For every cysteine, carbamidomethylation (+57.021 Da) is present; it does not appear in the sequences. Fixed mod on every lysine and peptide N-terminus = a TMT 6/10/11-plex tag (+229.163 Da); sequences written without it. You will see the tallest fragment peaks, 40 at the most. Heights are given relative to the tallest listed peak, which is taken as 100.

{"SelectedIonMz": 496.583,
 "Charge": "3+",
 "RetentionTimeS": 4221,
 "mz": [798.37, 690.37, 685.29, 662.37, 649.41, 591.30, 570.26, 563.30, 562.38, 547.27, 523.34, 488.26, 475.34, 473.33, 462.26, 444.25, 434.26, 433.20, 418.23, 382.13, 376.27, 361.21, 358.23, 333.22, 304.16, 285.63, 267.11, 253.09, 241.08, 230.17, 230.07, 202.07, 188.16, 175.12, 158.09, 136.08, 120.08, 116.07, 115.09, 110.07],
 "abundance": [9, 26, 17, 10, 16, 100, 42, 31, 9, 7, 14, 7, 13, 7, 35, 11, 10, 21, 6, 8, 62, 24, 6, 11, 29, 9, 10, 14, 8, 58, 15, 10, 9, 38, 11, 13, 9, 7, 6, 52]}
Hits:
- MTEVLDHEER - very strong
Monoisotopic mass: 1486.7289 Da
Matched intensity: 72%
Stretches of unproven order: none
Peak identities: 110.07 -> H immonium, 158.09 -> y1-NH3, 175.12 -> y1, 230.17 -> cleaved tag, 253.09 -> DH internal, 267.11 -> HE internal, 285.63 -> y4(2+), 304.16 -> y2, 333.22 -> a1, 361.21 -> b1, 382.13 -> DHE internal, 433.20 -> y3, 434.26 -> a2, 444.25 -> b2-H2O, 462.26 -> b2, 563.30 -> a3, 570.26 -> y4, 591.30 -> b3, 662.37 -> a4, 685.29 -> y5, 690.37 -> b4, 798.37 -> y6

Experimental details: Organism(s): Homo sapiens. Sample details: strain: KKU-213; material: biliary tract cancer cells; extract: whole proteome. Digestion: trypsin. Instrument of acquisition: Q Exactive.